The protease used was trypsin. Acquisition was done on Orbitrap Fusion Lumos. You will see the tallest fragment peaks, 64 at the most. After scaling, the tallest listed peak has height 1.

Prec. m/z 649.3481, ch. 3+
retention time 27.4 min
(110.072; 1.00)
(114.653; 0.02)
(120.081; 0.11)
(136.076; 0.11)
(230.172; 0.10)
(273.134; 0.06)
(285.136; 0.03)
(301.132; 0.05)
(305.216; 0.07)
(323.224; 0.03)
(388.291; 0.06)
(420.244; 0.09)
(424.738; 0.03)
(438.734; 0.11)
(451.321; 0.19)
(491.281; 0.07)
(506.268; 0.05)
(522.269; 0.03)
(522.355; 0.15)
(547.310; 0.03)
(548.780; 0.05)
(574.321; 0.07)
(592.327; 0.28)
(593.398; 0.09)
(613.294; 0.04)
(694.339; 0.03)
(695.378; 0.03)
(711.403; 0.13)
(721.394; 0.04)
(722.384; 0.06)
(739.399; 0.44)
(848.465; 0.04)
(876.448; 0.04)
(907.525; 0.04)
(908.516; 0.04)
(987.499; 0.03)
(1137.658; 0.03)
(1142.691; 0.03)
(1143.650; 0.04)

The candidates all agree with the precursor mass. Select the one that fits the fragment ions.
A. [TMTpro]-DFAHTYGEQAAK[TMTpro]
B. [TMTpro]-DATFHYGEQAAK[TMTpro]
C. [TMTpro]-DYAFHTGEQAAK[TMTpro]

Select B ([TMTpro]-DATFHYGEQAAK[TMTpro]). Matched ions (b and y): 9 for A, 12 for B and 7 for C.

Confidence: very high, 99%
Ions assigned: {"110.07": "imm(H)", "120.08": "imm(F)", "136.08": "imm(Y)", "273.13": "internal HY-28", "285.14": "internal FH", "301.13": "internal HY", "305.22": "tag ion", "420.24": "b1", "438.73": "b5(2+)", "451.32": "y1", "491.28": "b2", "522.36": "y2", "548.78": "b7(2+)", "574.32": "b3-18", "592.33": "b3", "593.40": "y3", "613.29": "b8(2+)", "711.40": "a4", "721.39": "b4-18", "739.40": "b4", "848.47": "a5", "876.45": "b5", "907.53": "y6"}